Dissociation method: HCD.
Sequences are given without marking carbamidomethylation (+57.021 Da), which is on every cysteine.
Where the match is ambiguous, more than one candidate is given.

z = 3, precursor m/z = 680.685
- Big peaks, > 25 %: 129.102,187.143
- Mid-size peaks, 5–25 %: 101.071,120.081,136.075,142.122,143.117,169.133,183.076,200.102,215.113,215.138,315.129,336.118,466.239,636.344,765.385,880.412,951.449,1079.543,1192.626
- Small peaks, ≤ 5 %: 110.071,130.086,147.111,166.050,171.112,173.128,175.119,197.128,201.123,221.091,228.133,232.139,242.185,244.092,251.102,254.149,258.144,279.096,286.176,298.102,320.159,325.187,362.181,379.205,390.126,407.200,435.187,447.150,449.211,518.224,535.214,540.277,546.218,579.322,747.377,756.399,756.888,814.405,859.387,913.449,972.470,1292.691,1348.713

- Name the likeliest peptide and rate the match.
  1. TIAQDYGVLKADEGISFRG (prob. 99%)

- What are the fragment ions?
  {"101.07": "imm(Q)", "120.08": "imm(F)", "136.08": "imm(Y)", "143.12": "internal-GI-CO", "171.11": "internal-GI", "173.13": "internal-IS-CO", "187.14": "a2", "197.13": "b2-H2O", "200.10": "internal-AQ", "201.12": "internal-IS", "215.11": "y2-NH3", "215.14": "b2", "221.09": "internal-YG", "232.14": "y2", "242.19": "internal-LK", "244.09": "internal-QD", "251.10": "internal-DY-CO", "258.14": "internal-GIS", "279.10": "internal-DY", "286.18": "b3", "315.13": "internal-AQD", "320.16": "internal-YGV", "336.12": "internal-DYG", "362.18": "y3-NH3", "379.21": "y3", "435.19": "internal-DYGV", "449.21": "y4-NH3", "466.24": "y4", "540.28": "y10++", "579.32": "y5", "636.34": "y6", "747.38": "y7-H2O", "756.40": "y14++", "765.39": "y7", "880.41": "y8", "913.45": "y17++", "951.45": "y9", "1079.54": "y10", "1192.63": "y11", "1348.71": "y13"}

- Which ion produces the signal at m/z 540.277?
  Ion y10++ is the peak at m/z 540.277: the last 10 residues (KADEGISFRG), charge 2+.

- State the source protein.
  Peroxiredoxin-1 (PRDX1, Q06830), residues 111 to 129.

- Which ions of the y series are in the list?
  y2, y3, y4, y5, y6, y7, y8, y9, y10, y11, y13, y14 and y17.